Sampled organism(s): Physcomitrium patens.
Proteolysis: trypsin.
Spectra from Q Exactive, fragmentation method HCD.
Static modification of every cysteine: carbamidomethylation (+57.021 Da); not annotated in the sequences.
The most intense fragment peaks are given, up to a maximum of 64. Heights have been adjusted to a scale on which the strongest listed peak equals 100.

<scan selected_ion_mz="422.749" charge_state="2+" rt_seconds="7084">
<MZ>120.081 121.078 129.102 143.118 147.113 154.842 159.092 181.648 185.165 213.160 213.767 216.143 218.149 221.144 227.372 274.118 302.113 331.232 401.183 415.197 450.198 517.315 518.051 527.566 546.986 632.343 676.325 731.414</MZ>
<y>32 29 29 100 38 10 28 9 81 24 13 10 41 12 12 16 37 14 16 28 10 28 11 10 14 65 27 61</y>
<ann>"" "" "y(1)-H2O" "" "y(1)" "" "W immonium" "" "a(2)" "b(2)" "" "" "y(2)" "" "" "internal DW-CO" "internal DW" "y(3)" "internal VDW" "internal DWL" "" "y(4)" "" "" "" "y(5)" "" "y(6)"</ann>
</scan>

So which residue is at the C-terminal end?
K (lysine).

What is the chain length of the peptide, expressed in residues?
Number of residues: 7.

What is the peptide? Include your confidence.
IVDWLAK [firm]

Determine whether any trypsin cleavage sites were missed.
Zero.

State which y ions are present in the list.
y1, y2, y3, y4, y5 and y6.